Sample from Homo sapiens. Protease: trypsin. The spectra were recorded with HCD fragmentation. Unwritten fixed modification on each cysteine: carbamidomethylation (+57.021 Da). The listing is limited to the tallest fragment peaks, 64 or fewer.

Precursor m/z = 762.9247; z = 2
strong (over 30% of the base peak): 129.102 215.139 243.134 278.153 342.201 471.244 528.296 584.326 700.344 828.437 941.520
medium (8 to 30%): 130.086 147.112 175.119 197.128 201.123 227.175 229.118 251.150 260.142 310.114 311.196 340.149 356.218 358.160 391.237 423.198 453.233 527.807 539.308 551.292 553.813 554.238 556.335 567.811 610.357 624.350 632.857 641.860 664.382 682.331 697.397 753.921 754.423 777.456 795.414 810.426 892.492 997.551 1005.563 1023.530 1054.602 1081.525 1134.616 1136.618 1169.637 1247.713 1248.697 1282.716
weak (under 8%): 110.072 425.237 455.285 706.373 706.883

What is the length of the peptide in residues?
Number of residues: 13.

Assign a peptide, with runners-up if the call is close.
LEIDLLKGDHLMK, probability 0.99

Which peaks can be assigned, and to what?
- y1+, 147.112
- y2+, 278.153
- y3+, 391.237
- y4+, 528.296
- y6+, 700.344
- y7+, 828.437
- y8+, 941.520
- y9+, 1054.602
- y9++, 527.807
- y10+, 1169.637
- y11+, 1282.716
- y11++, 641.860
- b2+, 243.134
- b3+, 356.218
- b4+, 471.244
- b5+, 584.326
- b9+, 997.551
- b10+, 1134.616
- b10++, 567.811
- b11++, 624.350
- y1-H2O+, 129.102
- y1-NH3+, 130.086
- y2-H2O+, 260.142
- y6-H2O+, 682.331
- y7-H2O+, 810.426
- y11-H2O++, 632.857
- b4-H2O+, 453.233
- a2+, 215.139
- a5+, 556.335
- parent-H2O++, 753.921
- int(ID-CO), 201.123
- int(LL), 227.175
- int(ID), 229.118
- int(HL), 251.150
- int(GDH), 310.114
- int(EID-H2O), 340.149
- int(IDL), 342.201
- int(EID), 358.160
- int(GDHL), 423.198
- int(IDLL), 455.285
- imm H, 110.072
- parent-H2O++ isotope, 754.423

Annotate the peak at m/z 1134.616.
Ion b10+ is the peak at m/z 1134.616: the first 10 residues (LEIDLLKGDH), charge 1+.